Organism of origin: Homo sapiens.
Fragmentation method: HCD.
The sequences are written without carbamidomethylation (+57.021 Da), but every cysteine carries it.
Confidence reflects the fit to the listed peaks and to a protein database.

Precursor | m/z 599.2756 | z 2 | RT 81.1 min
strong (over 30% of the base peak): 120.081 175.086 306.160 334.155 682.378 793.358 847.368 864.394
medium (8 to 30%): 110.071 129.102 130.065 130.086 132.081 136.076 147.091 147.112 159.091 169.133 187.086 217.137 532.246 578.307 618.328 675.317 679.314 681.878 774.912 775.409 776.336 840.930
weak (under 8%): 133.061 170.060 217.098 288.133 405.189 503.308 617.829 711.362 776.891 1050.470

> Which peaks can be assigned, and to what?
133.06 is y1 | 532.25 is y5 | 679.31 is y6 | 793.36 is y7 | 864.39 is y8 | 1050.47 is y9 | 334.16 is b2 | 405.19 is b3 | 776.34 is y7-NH3 | 847.37 is y8-NH3 | 306.16 is a2 | 120.08 is immonium F | 159.09 is immonium W

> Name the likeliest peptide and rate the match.
1) FWANFARN[Deamidated]GN [95%]

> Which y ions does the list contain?
y1, y5, y6, y7, y8 and y9.

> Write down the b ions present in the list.
b2 and b3.

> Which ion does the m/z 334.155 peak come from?
That's b2 at m/z 334.155, in other words the first 2 residues (FW), charge 1+.

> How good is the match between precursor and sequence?
The error is +0.3 ppm, given a calculated m/z of 599.2754.